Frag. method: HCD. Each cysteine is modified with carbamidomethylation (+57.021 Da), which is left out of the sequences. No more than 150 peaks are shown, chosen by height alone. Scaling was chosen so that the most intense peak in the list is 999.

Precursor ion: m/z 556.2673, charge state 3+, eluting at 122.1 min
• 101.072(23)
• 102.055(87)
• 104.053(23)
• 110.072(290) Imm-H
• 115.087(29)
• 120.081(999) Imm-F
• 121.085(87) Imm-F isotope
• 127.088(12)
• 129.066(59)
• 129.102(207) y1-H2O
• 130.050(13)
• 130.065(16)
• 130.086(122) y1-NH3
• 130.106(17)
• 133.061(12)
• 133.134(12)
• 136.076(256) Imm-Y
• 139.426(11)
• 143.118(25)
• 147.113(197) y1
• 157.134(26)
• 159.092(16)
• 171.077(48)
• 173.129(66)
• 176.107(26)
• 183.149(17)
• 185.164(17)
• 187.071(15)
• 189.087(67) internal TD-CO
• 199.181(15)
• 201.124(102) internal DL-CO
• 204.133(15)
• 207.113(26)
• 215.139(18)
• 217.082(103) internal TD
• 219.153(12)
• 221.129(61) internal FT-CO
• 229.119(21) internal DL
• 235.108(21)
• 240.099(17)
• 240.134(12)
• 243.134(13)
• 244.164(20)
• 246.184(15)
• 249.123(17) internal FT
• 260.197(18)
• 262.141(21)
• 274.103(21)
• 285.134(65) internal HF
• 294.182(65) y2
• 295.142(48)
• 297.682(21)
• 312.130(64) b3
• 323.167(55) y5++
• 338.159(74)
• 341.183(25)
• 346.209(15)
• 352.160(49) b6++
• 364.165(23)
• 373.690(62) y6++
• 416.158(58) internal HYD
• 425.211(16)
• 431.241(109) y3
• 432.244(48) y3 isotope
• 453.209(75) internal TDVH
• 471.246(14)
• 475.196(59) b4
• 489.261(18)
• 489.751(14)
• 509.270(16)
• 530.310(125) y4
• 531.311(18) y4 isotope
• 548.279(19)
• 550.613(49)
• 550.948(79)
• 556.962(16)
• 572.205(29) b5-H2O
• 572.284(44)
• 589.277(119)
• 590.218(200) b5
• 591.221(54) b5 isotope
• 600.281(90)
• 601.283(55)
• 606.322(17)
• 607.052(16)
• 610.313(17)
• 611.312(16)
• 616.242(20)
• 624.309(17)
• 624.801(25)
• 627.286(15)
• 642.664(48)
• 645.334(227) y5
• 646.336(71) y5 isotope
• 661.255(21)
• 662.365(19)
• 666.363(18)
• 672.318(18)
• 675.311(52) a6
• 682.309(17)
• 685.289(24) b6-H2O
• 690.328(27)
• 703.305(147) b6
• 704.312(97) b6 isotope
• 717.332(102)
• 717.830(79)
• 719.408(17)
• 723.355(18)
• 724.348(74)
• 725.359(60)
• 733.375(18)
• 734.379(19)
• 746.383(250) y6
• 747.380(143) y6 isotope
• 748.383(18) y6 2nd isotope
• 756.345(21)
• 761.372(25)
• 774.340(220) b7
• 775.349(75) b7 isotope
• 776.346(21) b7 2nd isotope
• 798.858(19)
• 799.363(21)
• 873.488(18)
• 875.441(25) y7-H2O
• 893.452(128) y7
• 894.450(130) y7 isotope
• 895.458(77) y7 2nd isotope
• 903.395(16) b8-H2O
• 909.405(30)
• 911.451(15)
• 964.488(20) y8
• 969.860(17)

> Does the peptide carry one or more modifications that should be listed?
No, there is none to report.

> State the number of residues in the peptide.
Its length is 14 residues.

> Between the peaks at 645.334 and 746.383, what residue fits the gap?
Between the peaks lies a gap of 101.049, matching threonine (T), for which the residue mass is 101.048.

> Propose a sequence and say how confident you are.
1. SSHYDLAFTDVHFK	confident, 99%

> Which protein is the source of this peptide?
Tripeptidyl-peptidase 2 (TPP2, P29144), residues 642 to 655.

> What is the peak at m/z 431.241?
mz=431.241; ion=y3; description=the last 3 residues (HFK), charge 1+